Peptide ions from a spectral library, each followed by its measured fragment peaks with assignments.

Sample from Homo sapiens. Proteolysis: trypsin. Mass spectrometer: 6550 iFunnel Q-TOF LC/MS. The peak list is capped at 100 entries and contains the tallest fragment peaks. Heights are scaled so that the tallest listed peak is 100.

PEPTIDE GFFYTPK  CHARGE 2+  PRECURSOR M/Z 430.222
120.080 34 immonium F
121.085 2 immonium F M+1
129.101 17 y1-H2O
136.074 3 immonium Y
177.102 100 a2
177.166 1
177.388 1
177.495 1
178.103 15
186.163 8
187.144 1
187.172 1
199.180 6
205.096 47 b2
213.159 9
227.171 10
228.830 2
237.123 4
240.133 2
244.163 13 y2
244.245 1
245.172 4
283.142 1 internal FY-CO
295.146 7
301.189 2
307.143 3
311.136 6 internal FY
317.146 3
323.687 7
326.192 6
327.196 7 y3-H2O
328.175 31 y5²⁺
328.681 10
345.210 13 y3
345.544 1
345.657 2
352.166 4 b3
368.165 3
401.235 1
401.709 9 y6²⁺
401.792 1
415.776 1
421.214 11 precursor-H2O²⁺
424.190 3
432.087 1
443.658 2
469.068 2
470.178 2
477.415 2
490.262 10 y4-H2O
508.274 10 y4
508.655 1
510.564 1
515.226 6 b4
525.338 8
530.783 4
531.197 3
531.311 4
532.281 5
533.288 9
538.319 4
543.295 7
559.252 3 internal FFYT
587.331 4
589.286 3
591.340 1
606.297 1
632.366 1
633.361 3
637.090 1
637.328 3 y5-H2O
638.338 3
639.265 1
644.366 1
646.370 3
655.343 82 y5
655.751 2
656.161 3
656.900 1
657.026 2
657.086 2
727.428 2
745.447 4
755.437 1
975.513 3
Match confidence: 99%

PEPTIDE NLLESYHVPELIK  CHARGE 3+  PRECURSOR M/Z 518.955
110.072 4 immonium H
120.080 7
129.101 8 y1-H2O
130.084 4 y1-NH3
136.072 6
146.095 5
147.113 5 y1
149.115 4
155.120 6
157.093 4
182.080 8
183.111 5
185.165 3
200.139 100 a2
201.139 8
203.103 6
227.176 6 internal LL
228.133 15 b2
233.164 35
237.132 6 internal HV
237.155 8
243.139 3
250.163 5
251.100 6 internal SY
260.198 4 y2
261.158 16
282.179 7
310.211 5
316.162 3
323.213 6 b3-H2O
334.171 3
340.185 7 internal PEL
341.221 11 b3
373.275 7 y3
374.244 3
387.167 3
427.251 5
461.710 3
467.267 3
469.742 4 b8-H2O²⁺
471.256 4
476.750 3
482.700 5
484.474 10
484.755 6
487.931 5
488.259 3
489.210 4
493.612 10
493.940 7
497.243 3
499.775 3
500.282 6
500.628 7
507.603 14
532.273 4
534.764 5
540.345 4
543.306 19 y9²⁺
543.796 7
546.273 3
547.626 4
568.257 4
574.352 5
585.267 3
598.810 4 y10-H2O²⁺
599.372 10 y5
599.613 3
599.821 3
607.825 29 y10²⁺
610.292 4
610.994 5
611.792 3
614.953 8
615.227 6
616.265 4
636.340 6
638.852 4
654.763 3
655.863 5 y11-NH3²⁺
658.307 3
662.332 7
663.878 3
664.366 65 y11²⁺
665.755 3
669.846 4
687.840 9
698.806 3
720.907 6 y12²⁺
721.419 4
725.905 5
729.353 3
774.406 5
775.419 10
781.359 4
814.857 3
835.499 4 y7
857.403 5 b7
1079.501 3
1305.695 3
Match confidence: 99%

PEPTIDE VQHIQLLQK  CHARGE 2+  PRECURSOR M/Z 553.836
110.071 61 immonium H
117.102 36
130.088 58 y1-NH3
133.041 67
173.125 21
175.116 50
185.090 64
211.108 50 b2-NH3
213.157 16
217.080 29
218.149 20
228.133 78 b2
228.221 52
229.115 45
245.075 41
246.106 25
246.181 22
257.159 29 y2-H2O
258.144 38 y2-NH3
263.100 60
274.098 12
274.120 22
275.165 16 y2
308.182 79
315.402 14
351.203 13 b6-H2O²⁺
365.191 100 b3
366.185 13
381.172 16
405.165 29
407.747 47 b7-H2O²⁺
412.161 28
413.271 22
415.671 29
421.135 36
423.090 27
428.663 29
440.291 35
440.557 12
440.766 55
443.217 28
445.729 69
447.269 14
458.185 29
462.227 17
473.657 21
478.267 16 b4
479.287 14
484.201 34
487.268 15
492.292 39 internal HIQL
495.291 13
504.295 13 y8²⁺
504.755 16
529.292 30
536.323 41
536.814 27
536.838 22
542.593 23
545.322 30 precursor-NH3²⁺
545.772 28
547.886 69
551.898 28
563.858 13
585.336 38
587.276 18
603.315 28
605.374 45
606.326 29 b5
614.338 25
615.350 13
616.342 26
625.294 16
629.394 29 y5
646.303 20
649.343 56
652.340 17
664.597 19
710.349 48
714.411 12
719.375 12
719.413 36 b6
720.411 52
742.483 38 y6
748.398 27
771.875 30
805.506 18
807.365 12
817.446 40
832.497 40 b7
850.359 24
853.407 31
863.983 15
876.433 32
879.543 37 y7
880.540 63
891.879 27
992.461 31
1068.565 14
1202.510 21
Match confidence: 99%